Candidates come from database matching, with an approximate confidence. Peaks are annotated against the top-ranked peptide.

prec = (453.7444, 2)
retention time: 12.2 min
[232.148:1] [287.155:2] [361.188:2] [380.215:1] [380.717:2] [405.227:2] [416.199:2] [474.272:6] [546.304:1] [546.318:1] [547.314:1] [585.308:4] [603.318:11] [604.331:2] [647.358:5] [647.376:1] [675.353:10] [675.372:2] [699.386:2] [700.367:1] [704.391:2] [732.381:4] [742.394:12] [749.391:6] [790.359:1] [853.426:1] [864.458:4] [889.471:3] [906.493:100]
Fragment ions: 232.148 y2, 361.188 y3, 474.272 y4, 603.318 y5, 380.215 y6^2, 546.304 b4, 675.353 b5, 732.381 b6, 585.308 y5-H2O, 742.394 y6-NH3, 287.155 b2-NH3, 416.199 b3-NH3, 405.227 a3, 647.358 a5, 906.493 parent
Candidate peptides:
1) FREIEGR, 0.99
Precursor mass error: +2.6 ppm; Share of listed intensity explained: 85%; Bond coverage: 6 of 6; Measured neutral mass: 905.474 Da

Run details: In terms of species, the sample is from Arabidopsis thaliana. Recorded for this sample: material: seedlings; time: 10 days; extract: anti-GFP immunoprecipitation. The protease used was trypsin. Run on timsTOF Pro, fragmented with CID.